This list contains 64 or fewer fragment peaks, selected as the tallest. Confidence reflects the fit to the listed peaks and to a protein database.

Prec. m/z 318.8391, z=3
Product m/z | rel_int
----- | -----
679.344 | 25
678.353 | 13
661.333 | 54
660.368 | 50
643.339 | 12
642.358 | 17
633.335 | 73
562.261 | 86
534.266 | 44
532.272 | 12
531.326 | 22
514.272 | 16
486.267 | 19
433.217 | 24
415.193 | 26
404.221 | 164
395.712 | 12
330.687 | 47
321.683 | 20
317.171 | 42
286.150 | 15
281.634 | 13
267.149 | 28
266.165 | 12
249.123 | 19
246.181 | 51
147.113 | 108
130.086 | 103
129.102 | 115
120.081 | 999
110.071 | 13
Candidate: FFEREVK 99%
Monoisotopic mass: 953.4971 Da
Matched intensity: 85%
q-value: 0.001
Stretches of unproven order: R4-E5
Peaks accounted for:
mz,ion
120.08,imm. F
129.10,y1-H2O
130.09,y1-NH3
147.11,y1
246.18,y2
266.17,y4²⁺
267.15,a2
286.15,int. ER
321.68,y5-H2O²⁺
330.69,y5²⁺
395.71,y6-NH3²⁺
404.22,y6²⁺
415.19,int. ERE
433.22,int. FER
531.33,y4
562.26,int. FERE
642.36,y5-H2O
643.34,y5-NH3
660.37,y5

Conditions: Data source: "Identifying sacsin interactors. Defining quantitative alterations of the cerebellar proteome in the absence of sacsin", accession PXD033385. Species listed for the study: Homo sapiens and Mus musculus. The study asks what sacsin, the protein lost in the neurodegenerative ataxia ARSACS, does in neurons. Endogenous sacsin was immunoprecipitated from SH-SY5Y cells differentiated into neurons, with SACS knockout cells as the negative control, to find its interactors. Label-free proteomics compared cerebella of 5-month-old Sacs knockout and wild-type mice (3 each, each injected twice). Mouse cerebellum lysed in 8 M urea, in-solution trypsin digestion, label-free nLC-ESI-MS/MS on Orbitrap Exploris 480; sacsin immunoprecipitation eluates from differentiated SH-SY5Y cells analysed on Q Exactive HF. Conditions of this sample: strain: C57BL/6; material: cerebellum; genotype: wild type; extract: whole tissue lysate (8 M urea); method: Orbitrap Exploris 480. Cleavage enzyme: trypsin. Fragmentation by HCD.